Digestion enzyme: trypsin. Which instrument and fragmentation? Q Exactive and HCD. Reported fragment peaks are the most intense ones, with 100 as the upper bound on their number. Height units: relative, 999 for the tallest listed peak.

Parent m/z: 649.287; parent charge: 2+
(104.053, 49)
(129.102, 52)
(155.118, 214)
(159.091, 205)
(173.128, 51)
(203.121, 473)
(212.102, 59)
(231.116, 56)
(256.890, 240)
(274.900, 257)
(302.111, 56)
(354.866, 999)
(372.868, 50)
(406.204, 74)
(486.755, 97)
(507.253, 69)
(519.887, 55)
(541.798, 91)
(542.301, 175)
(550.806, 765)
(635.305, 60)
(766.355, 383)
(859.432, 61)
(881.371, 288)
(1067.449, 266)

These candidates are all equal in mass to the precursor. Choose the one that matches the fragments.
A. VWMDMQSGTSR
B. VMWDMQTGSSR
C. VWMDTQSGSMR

Candidate B: VMWDMQTGSSR.

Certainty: 0.99
Marked peaks: a2 203.121, y7 766.355, y8 881.371, y9 1067.449, imm. W 159.091, y4 406.204, y5 507.253, y6 635.305, b2 231.116, imm. M 104.053